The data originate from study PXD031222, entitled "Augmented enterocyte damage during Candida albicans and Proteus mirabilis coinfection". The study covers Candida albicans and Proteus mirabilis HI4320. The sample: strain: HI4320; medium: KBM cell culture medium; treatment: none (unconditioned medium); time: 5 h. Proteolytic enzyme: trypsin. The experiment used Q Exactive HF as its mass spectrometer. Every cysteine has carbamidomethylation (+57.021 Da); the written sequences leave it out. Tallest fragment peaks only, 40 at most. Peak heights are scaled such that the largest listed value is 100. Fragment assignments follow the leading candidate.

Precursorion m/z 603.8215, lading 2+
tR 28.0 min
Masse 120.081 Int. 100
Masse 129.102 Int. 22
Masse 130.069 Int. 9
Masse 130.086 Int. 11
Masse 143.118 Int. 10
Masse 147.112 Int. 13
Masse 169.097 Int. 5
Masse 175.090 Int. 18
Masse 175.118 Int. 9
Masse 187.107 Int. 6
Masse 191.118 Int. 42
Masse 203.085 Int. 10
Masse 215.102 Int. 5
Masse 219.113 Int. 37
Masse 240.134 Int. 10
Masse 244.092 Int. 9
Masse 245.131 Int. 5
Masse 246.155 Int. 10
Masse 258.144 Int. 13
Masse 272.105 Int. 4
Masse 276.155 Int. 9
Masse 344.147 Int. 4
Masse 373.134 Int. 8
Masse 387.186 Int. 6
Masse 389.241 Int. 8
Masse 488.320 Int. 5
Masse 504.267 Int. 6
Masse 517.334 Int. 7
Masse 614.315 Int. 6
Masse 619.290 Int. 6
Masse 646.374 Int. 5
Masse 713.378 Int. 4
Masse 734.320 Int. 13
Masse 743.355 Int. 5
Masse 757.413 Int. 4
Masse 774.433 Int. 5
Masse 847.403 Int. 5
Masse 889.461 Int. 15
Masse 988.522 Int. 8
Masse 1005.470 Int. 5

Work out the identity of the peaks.
imm(F) = 120.081, a2 = 191.118, b2 = 219.113, y1-H2O = 129.102, y7 = 889.461, y1 = 147.112, y2-H2O = 258.144, y1-NH3 = 130.086, y2 = 276.155, internal-DQ = 244.092, y3 = 389.241, internal-DQE = 373.134, y8 = 988.522, y4 = 517.334, internal-VD-CO = 187.107, internal-VD = 215.102, y6 = 774.433, y5 = 646.374, y6-NH3 = 757.413

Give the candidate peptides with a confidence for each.
FAVDQEKLEK 99%

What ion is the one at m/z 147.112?
At m/z 147.112 the ion is y1, which denotes the last residue (K), charge 1+.